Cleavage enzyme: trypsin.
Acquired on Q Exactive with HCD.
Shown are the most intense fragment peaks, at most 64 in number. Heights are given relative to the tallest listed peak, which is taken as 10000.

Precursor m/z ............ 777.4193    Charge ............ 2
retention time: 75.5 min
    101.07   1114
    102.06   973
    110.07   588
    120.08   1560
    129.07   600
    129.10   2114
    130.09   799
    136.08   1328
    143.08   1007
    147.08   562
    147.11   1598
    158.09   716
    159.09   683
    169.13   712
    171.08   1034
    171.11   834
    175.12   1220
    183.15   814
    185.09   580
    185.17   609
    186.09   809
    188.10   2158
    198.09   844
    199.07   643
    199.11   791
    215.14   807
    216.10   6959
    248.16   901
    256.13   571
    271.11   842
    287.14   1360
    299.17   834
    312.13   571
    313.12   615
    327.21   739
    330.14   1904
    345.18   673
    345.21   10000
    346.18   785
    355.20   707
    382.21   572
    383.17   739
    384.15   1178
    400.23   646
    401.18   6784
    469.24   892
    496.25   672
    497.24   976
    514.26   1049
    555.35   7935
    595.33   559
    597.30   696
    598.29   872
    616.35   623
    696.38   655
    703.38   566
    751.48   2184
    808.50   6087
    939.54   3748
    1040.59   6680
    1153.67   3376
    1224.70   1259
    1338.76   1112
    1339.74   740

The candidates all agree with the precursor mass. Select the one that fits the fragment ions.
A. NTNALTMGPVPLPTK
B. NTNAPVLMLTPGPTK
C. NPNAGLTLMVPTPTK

A. Matched b and y fragment ions: 14 for A, 10 for B and 3 for C.

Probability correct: 99%
Marked peaks:
y1 +K 147.11
y2 +T 248.16
y3 +P 345.21
y5 +PL 555.35
y7 +PV 751.48
y8 +G 808.50
y9 +M 939.54
y10 +T 1040.59
y11 +L 1153.67
y12 +A 1224.70
b2 +NT 216.10
b3 +N 330.14
b4 +A 401.18
b5 +L 514.26
y1-H2O 129.10
y1-NH3 130.09
y3-H2O 327.21
b2-H2O 198.09
b2-NH3 199.07
b3-H2O 312.13
b3-NH3 313.12
b4-H2O 383.17
b4-NH3 384.15
b5-H2O 496.25
b5-NH3 497.24
b6-H2O 597.30
b6-NH3 598.29
a2 188.10
internal-NA-CO 158.09
internal-PT-CO 171.11
internal-NA 186.09
internal-PT 199.11
internal-LT 215.14
internal-TNA 287.14
internal-NAL 299.17
internal-LTM 346.18